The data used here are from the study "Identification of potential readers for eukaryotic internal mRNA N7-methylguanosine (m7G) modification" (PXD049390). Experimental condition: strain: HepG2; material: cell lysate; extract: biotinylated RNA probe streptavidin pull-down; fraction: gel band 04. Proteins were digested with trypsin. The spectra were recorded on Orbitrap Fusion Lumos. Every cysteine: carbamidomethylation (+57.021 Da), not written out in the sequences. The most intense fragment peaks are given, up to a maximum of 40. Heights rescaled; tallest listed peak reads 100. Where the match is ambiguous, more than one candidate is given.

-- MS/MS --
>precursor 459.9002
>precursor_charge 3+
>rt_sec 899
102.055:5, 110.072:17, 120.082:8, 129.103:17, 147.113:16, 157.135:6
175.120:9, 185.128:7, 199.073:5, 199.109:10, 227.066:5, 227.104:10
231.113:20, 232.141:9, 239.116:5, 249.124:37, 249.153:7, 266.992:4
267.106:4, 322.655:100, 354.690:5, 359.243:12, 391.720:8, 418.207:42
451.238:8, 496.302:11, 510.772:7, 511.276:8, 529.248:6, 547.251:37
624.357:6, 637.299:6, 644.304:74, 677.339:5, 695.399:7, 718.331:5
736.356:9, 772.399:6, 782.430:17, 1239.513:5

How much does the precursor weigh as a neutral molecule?
Computed: 1376.679 Da. Method: (m/z − 1.00728) × 3.

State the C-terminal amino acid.
R, arginine.

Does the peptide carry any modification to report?
No.

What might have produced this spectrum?
EDITHSAQHALR
How sure: 99%

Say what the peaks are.
a1 at 102.055, imm H at 110.072, y1 at 175.120, b2-H2O at 227.066, y3 at 359.243, y7²⁺ at 391.720, y8-H2O²⁺ at 451.238, y4 at 496.302, y9²⁺ at 510.772, y9²⁺ 13C at 511.276, y5 at 624.357, y6 at 695.399, y7 at 782.430

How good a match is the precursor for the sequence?
-0.7 ppm, based on a calculated m/z of 459.9005.

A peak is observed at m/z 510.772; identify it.
m/z 510.772 is labelled y9²⁺, which refers to the last 9 residues (THSAQHALR), charge 2+.

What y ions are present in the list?
y1, y3, y4, y5, y6, y7 and y9.